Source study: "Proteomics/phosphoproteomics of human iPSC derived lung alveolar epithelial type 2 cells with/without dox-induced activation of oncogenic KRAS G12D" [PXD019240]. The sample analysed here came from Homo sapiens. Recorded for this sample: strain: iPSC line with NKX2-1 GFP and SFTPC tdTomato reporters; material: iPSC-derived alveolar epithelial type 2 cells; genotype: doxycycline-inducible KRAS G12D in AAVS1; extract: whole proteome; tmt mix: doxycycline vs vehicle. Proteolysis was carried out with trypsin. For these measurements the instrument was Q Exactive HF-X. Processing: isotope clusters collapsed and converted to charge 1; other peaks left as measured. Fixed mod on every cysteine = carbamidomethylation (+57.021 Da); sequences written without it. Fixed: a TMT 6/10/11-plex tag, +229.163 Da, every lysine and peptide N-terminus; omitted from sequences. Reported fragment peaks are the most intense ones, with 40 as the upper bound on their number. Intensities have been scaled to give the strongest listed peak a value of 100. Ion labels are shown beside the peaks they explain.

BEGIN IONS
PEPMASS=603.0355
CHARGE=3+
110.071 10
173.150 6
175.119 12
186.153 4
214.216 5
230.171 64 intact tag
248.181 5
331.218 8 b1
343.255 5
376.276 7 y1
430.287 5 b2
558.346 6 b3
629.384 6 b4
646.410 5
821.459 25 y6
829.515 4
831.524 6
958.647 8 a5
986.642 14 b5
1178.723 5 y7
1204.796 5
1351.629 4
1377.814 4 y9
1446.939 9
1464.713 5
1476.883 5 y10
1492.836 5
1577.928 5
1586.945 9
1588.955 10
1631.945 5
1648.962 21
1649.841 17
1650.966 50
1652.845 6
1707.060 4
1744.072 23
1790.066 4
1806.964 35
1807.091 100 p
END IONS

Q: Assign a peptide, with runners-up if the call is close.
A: TVQAKPSSSSK
Assignment confidence: 0.99
Could also be: -

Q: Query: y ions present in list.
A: y1, y6, y7, y9 and y10.